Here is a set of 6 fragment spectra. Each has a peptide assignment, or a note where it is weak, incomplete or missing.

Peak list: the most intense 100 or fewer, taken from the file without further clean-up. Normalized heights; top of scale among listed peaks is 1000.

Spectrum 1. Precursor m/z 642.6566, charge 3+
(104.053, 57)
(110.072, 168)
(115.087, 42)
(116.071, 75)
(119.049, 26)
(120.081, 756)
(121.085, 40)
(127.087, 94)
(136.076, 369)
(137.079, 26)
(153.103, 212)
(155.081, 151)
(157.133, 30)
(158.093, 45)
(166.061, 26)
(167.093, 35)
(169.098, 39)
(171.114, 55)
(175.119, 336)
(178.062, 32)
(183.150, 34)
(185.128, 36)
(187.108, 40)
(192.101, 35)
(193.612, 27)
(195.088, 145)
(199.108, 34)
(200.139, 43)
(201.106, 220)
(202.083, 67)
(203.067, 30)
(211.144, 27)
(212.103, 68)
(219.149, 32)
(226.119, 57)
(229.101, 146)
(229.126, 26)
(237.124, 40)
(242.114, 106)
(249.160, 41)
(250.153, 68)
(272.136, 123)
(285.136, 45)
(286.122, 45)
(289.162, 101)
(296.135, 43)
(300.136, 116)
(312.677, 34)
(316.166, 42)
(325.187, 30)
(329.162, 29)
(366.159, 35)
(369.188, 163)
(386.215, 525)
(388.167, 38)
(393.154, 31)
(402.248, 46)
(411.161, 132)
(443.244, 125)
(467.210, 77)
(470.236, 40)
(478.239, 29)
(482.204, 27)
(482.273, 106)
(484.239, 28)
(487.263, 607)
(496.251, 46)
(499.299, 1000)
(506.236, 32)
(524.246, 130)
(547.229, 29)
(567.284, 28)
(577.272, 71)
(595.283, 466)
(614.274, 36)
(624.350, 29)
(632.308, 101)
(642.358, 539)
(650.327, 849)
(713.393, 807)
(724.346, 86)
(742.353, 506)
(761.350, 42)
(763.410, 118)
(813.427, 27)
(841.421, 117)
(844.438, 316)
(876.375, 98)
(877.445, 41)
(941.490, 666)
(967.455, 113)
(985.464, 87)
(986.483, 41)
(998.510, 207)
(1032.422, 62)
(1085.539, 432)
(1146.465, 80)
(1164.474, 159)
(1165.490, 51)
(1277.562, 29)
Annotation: 499.299 (y4+), 713.393 (y6+), 120.081 (imm. F), 941.490 (y8+), 742.353 (b7+), 595.283 (b6+), 1085.539 (y10+), 175.119 (y1+), 844.438 (y7+), 201.106 (int PM-CO), 998.510 (y9+), 110.072 (imm. H), 155.081 (int GP), 229.101 (int PM), 195.088 (b2+), 411.161 (b4+), 524.246 (b5+), 272.136 (y2-NH3+), 841.421 (b8+), 300.136 (int PMA), 967.455 (b10-H2O+), 242.114 (int SGP), 482.273 (y4-NH3+), 289.162 (y2+), 127.087 (int GP-CO), 985.464 (b10+), 724.346 (b7-H2O+), 577.272 (b6-H2O+), 250.153 (y4++), 104.053 (imm. M), 402.248 (y3+), 496.251 (a5+), 286.122 (int GPM), 158.093 (y1-NH3+), 296.135 (b3+), 187.108 (int VS), 121.085 (imm. F isotope), 169.098 (int VS-H2O), 185.128 (int IA), 167.093 (a2+), 312.677 (y5-H2O++), 183.150 (int PI-CO), 506.236 (b5-H2O+), 393.154 (b4-H2O+), 325.187 (int PIN), 157.133 (int IA-CO), 624.350 (y5-H2O+), 484.239 (b10-H2O++), 211.144 (int PI), 813.427 (a8+)
Hits:
1. GHTDIAFVSGPMAE(+14.02)PINR, 90%
Molecular formula: C84H132N24O26S
Theoretical neutral mass: 1924.9465 Da
Mass error: +0.7 ppm
Backbone bonds with an ion: 15 of 17
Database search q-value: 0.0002

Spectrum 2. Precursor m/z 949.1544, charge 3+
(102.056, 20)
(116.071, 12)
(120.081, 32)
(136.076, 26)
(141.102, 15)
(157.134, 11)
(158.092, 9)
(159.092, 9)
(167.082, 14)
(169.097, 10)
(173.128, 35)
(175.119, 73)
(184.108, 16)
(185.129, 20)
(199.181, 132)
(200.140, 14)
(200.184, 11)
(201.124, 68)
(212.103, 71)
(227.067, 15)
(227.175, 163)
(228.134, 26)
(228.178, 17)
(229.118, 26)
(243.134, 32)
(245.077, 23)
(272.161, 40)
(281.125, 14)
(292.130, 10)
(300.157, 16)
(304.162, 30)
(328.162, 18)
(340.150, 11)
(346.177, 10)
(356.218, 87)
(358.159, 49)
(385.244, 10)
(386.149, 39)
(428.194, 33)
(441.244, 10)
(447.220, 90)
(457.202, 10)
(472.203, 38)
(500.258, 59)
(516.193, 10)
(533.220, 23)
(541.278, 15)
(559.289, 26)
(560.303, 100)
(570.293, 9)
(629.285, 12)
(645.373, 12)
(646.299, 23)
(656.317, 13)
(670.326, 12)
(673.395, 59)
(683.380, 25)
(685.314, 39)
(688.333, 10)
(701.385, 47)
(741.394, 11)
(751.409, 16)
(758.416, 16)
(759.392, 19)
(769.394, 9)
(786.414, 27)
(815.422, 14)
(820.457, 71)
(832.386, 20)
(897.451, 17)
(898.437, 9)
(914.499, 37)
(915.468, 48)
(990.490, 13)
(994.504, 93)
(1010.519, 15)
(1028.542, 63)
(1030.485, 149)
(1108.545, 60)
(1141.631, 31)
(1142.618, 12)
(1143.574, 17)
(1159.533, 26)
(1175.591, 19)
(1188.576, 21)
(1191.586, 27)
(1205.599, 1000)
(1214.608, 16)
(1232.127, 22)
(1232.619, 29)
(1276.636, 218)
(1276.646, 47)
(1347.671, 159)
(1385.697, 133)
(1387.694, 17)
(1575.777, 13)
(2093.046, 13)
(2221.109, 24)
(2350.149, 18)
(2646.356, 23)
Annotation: 1205.599 (y9+), 1276.636 (y10+), 227.175 (b2+), 1347.671 (y11+), 1385.697 (b13+), 199.181 (a2+), 560.303 (y4+), 994.504 (y7+), 447.220 (y3+), 356.218 (b3+), 175.119 (y1+), 212.103 (int PN), 820.457 (y6+), 201.124 (int DI-CO), 1028.542 (b10+), 1108.545 (y8+), 673.395 (a6+), 358.159 (int LED), 701.385 (b6+), 386.149 (int PNC[+71.0371]), 472.203 (int NLED), 914.499 (b9+), 120.081 (imm. F), 243.134 (int LE), 1141.631 (b11+), 304.162 (y2+), 228.134 (int NL), 559.289 (int PTFGGV), 229.118 (int DI), 683.380 (b6-H2O+), 245.077 (int ED), 646.299 (int PNC[+71.0371]FI), 533.220 (int PNC[+71.0371]F), 1188.576 (y9-NH3+), 185.129 (int IA), 102.056 (imm. E), 759.392 (int PNC[+71.0371]FII), 328.162 (int GGVN), 228.178 (b2+ isotope), 758.416 (b7+), 300.157 (int DIA), 184.108 (int PN-CO), 227.067 (int ED-H2O), 141.102 (int AP-CO), 200.140 (int NL-CO), 1575.777 (y13+), 340.150 (int LED-H2O), 200.184 (a2+ isotope), 157.134 (int IA-CO), 346.177 (int PTF), 169.097 (int AP), 158.092 (y1-NH3+)
Hits:
1. LLEPTFGGVNLEDIAAPNC[+71.0371]FIIE[+14.0157]ER, 35%

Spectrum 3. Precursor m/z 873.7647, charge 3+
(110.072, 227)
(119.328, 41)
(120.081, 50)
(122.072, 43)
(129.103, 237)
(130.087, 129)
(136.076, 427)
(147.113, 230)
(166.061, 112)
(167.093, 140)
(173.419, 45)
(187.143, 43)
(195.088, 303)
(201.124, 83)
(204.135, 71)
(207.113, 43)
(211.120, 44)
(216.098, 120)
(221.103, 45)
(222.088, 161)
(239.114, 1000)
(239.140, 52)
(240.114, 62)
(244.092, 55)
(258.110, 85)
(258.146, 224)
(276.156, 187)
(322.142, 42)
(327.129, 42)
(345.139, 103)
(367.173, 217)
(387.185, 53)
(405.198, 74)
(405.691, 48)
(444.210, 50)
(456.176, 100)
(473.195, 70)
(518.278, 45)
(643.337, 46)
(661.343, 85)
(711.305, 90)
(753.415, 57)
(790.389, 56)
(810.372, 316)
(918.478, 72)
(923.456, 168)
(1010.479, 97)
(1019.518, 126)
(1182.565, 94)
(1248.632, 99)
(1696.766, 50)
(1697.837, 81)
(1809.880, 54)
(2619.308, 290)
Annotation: 239.114 (b2+), 136.076 (imm. Y), 810.372 (b7+), 129.103 (y1-H2O+), 147.113 (y1+), 110.072 (imm. H), 258.146 (y2-H2O+), 367.173 (b3+), 276.156 (y2+), 923.456 (b8+), 130.087 (y1-NH3+), 1019.518 (y8+), 216.098 (int QS), 345.139 (int SQE), 1010.479 (b9+), 1182.565 (y20-NH3++), 711.305 (b6+), 661.343 (y5+), 258.110 (int QE), 201.124 (int IS), 405.198 (y3+), 918.478 (y7+), 790.389 (y6+), 244.092 (int QD), 387.185 (y3-H2O+), 444.210 (int SQEV), 405.691 (b7++), 643.337 (y5-H2O+), 221.103 (b2-H2O+), 518.278 (y4+), 211.120 (a2+), 322.142 (int SAY), 327.129 (int SQE-H2O)
Hits:
1. THQSQEVISAYQDLTKEE(+14.02)LEEK, 85%
Molecular formula: C112H179N29O43
Theoretical neutral mass: 2618.2712 Da
Mass error: +0.4 ppm
Backbone bonds with an ion: 14 of 21
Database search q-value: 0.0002

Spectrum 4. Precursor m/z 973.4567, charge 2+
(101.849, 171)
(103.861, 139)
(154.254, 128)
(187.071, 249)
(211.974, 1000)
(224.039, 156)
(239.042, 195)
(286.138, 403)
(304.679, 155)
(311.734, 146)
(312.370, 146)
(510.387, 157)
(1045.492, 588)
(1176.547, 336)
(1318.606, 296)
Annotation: 1045.492 (y9+), 286.138 (b3+), 1176.547 (y10+), 1318.606 (y12+), 187.071 (b2+)
Hits:
1. GEVVNEAAMPDLTDDQ(+0.98)LK, 80%

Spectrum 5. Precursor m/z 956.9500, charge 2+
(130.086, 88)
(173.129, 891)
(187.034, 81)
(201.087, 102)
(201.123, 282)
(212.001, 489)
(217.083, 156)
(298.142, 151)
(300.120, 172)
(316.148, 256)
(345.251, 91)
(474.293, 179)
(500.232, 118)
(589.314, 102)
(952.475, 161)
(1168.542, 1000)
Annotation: -
Hits: unassigned

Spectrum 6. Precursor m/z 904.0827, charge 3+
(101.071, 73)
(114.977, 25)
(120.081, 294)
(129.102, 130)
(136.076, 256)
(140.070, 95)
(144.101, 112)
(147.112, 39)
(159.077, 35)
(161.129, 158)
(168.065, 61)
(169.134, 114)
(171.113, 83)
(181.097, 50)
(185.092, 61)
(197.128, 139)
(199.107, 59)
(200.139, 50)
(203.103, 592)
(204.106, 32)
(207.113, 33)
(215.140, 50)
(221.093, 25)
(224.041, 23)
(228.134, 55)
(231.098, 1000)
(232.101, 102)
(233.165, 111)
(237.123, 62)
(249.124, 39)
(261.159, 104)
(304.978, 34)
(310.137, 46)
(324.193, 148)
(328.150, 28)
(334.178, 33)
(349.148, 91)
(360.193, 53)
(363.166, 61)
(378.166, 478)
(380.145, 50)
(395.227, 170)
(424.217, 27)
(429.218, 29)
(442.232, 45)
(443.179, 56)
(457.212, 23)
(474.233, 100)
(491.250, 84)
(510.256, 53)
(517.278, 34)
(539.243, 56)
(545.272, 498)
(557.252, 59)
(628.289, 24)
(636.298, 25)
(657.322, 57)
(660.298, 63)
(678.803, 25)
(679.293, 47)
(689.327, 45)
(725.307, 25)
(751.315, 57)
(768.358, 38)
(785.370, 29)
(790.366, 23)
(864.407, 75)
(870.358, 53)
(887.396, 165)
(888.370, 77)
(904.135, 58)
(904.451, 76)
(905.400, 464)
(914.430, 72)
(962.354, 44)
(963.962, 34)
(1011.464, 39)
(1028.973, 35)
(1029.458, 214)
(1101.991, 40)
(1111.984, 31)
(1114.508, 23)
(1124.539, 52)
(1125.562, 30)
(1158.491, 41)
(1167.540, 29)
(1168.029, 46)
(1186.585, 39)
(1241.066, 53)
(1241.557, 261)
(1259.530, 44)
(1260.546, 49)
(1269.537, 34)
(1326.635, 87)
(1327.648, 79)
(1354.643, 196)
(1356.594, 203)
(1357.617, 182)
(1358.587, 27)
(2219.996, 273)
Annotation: -
Hits: no peptide assigned

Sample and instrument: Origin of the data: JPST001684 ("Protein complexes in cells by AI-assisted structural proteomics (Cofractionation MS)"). The biological material was derived from Bacillus subtilis subsp. subtilis str. 168. Protein cleavage by trypsin. MS used: Q Exactive.